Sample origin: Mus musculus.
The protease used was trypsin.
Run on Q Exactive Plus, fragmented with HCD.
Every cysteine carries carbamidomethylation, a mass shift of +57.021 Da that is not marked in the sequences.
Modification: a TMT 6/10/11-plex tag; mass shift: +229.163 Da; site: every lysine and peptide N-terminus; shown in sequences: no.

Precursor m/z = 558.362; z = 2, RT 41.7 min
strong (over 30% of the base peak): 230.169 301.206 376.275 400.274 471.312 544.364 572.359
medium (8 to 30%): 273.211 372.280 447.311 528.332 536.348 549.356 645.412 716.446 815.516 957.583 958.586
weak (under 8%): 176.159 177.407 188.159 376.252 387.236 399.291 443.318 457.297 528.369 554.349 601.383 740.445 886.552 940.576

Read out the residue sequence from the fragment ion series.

Precursor: m/z 558.362; charge: 2+; neutral mass: 1114.709 Da.

From the C-terminus, the y series, with water plus one proton (19.018) as its origin:
y1 376.275: +357.257 = K(+229.16)
y2 447.311: +71.036 = A
y3 544.364: +97.053 = P
y4 645.412: +101.048 = T
y5 716.446: +71.034 = A
y6 815.516: +99.070 = V
From the last y ion up to MH+: 300.20 = A with the terminal +229.16

The b-ion series, read from the N-terminus, with a start of 1.007 (one proton):
b1 301.206: +300.199 = A with the terminal +229.16
b2 400.274: +99.068 = V
b3 471.312: +71.038 = A
b4 572.359: +101.047 = T
b6 740.445: +168.086 = a mass that would fit A + P
MH+ minus water minus the last b ion: 357.26 = K(+229.16)

The peptide matched here is AVATPAK; its mass is calculated as 1114.712 Da.

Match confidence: confident
Identified fragments:
544.364: y3+
230.169: whole tag
301.206: b1+
471.312: b3+
572.359: b4+
400.274: b2+
376.275: y1+
273.211: a1+
645.412: y4+
716.446: y5+
372.280: a2+
815.516: y6+
549.356: precursor-H2O++
447.311: y2+
443.318: a3+
740.445: b6+
554.349: b4-H2O+